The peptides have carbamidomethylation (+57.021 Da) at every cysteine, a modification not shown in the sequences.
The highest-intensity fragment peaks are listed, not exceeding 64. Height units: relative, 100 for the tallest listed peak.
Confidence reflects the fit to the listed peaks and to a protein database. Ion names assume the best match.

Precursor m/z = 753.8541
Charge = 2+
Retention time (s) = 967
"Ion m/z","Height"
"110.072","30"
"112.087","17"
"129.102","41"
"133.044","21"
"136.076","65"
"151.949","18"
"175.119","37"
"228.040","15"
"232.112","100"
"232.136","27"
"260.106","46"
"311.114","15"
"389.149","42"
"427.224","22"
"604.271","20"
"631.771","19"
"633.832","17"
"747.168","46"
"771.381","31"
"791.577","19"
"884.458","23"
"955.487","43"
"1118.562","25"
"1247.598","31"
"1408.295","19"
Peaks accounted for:
ion	m/z
imm(H)	110.07
imm(R-NH3)	112.09
a1	133.04
imm(Y)	136.08
y1	175.12
a2	232.11
y2	232.14
b2	260.11
b3	389.15
y7	771.38
y8	884.46
y9	955.49
y10	1118.56
y11	1247.60
Interpretation: CVEYALTTHAEGR (secure)
Mods: only the fixed ones; Calculated mass: 1505.6933 Da; Error: +0.2 ppm; From protein: subtilisin (BN1205_045170, V4YYL6); Organism: Toxoplasma gondii; Neutral mass: 1505.694 Da; Order not shown by the fragments: C1-V2, T7-E11

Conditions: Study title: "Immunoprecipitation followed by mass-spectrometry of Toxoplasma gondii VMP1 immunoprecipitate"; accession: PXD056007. The sample derives from Toxoplasma gondii RH. Sample conditions: strain: RH TIR1; material: tachyzoites grown in human foreskin fibroblasts; genotype: VMP1 auxin-inducible degron, HA-tagged; treatment: no auxin (IAA); time: 48 h post-infection; extract: anti-HA immunoprecipitate. Enzyme used for proteolysis: trypsin. Which instrument and fragmentation? Q Exactive HF and HCD.